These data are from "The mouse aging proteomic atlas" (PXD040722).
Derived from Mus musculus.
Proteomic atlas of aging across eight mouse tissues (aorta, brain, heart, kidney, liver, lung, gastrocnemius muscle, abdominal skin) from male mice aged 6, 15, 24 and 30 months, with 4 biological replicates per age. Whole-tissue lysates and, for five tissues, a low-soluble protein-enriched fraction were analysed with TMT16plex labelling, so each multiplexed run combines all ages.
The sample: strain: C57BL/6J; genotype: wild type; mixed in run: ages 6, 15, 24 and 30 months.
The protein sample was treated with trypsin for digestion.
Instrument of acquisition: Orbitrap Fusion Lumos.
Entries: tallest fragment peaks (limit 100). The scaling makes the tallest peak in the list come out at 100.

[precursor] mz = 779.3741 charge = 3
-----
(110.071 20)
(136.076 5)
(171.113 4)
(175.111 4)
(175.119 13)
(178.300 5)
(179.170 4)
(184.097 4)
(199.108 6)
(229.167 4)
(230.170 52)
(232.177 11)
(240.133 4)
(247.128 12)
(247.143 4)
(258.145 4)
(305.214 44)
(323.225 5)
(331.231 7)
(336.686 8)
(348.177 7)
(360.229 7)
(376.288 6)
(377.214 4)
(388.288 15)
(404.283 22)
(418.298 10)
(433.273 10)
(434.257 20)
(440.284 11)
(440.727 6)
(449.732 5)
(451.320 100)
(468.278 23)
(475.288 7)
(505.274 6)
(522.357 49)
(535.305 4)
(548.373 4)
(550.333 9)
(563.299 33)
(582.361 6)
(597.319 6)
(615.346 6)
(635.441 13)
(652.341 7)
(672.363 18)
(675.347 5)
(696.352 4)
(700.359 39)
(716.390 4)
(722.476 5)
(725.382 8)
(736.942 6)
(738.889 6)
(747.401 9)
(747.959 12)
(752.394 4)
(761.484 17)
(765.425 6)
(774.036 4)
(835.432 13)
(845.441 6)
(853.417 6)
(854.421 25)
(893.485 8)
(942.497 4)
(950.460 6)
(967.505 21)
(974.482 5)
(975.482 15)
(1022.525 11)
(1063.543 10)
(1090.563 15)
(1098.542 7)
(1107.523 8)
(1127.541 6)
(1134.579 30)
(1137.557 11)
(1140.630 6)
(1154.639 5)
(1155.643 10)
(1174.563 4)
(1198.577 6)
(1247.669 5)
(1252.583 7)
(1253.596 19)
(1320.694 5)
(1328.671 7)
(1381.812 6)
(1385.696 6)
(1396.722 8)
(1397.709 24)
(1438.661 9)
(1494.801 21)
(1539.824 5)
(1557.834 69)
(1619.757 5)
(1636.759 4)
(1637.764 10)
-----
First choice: (+304.21)-EEHPTWDDEQLFQTTR
Match confidence: 99%
Molecular formula: C96[13C]7H151N25[15N]2O35 | Calculated mass: 2335.1041 Da | Intensity explained: 23% | Backbone bonds with an ion: 13 of 15 | Protein's organism: Mus musculus | Measured neutral mass: 2335.100 Da | Residues the ladder does not order: P4-T5
Assigned peaks:
intact tag 305.214
b(3) 700.359
b(2) 563.299
b(1) 434.257
imm. H 110.071
a(3) 672.363
y(1) 175.119
y(8) 1022.525
y(9) 1137.557
y(11) 1438.661
y(7) 893.485
y(10) 1252.583
y(5) 652.341
y(4) 505.274
b(5)-H2O++ 440.727
y(6) 765.425
b(5)++ 449.732
a(2) 535.305
y(13) 1636.759
y(3) 377.214